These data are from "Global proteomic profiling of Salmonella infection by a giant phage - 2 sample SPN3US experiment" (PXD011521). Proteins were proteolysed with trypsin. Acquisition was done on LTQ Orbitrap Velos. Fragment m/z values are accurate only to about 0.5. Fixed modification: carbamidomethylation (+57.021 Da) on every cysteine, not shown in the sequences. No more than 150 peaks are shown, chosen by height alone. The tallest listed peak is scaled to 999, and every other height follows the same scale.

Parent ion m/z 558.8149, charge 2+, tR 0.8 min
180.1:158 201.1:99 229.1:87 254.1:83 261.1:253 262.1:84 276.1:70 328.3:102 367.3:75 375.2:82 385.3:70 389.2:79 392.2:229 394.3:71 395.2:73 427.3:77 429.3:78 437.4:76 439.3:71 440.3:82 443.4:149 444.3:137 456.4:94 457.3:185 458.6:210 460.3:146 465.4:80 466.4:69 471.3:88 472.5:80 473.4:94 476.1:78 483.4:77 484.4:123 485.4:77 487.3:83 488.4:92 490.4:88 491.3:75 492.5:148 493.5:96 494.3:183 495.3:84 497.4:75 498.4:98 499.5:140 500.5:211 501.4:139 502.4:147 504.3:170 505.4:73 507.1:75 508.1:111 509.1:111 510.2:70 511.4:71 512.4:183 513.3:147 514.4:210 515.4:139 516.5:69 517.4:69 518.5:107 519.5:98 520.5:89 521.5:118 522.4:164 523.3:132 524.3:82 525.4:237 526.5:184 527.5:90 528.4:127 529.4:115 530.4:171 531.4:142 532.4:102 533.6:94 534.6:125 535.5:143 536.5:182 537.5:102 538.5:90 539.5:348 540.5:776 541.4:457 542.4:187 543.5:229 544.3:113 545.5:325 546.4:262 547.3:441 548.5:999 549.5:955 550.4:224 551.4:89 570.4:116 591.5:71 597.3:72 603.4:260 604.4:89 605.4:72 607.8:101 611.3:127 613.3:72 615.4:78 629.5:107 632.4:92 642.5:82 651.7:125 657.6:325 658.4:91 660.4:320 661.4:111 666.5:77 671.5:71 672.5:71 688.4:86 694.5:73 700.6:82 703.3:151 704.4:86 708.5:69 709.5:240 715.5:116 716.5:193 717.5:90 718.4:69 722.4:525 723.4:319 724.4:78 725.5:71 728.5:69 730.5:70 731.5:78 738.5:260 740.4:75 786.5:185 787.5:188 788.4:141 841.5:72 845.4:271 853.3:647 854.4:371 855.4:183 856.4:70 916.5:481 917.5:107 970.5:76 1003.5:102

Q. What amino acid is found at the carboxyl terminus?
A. K (lysine).

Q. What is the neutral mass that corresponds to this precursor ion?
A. The neutral mass is 1115.615 Da, from (m/z − 1.00728) × 2.

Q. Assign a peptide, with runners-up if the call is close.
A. LSAGQLSALEK (confidence 99%)

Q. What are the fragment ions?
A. b2 201.1; b3-H2O 254.1; y2 276.1; y3 389.2; a5 429.3; b5 457.3; y4 460.3; y5 547.3; b6 570.4; y6 660.4; y6 13C 661.4; b8 728.5; y7 788.4; b9 841.5; y8 845.4; y9 916.5; y9 13C 917.5; b10 970.5; y10 1003.5

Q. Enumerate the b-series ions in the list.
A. b2, b5, b6, b8, b9 and b10.

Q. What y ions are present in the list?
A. y2, y3, y4, y5, y6, y7, y8, y9 and y10.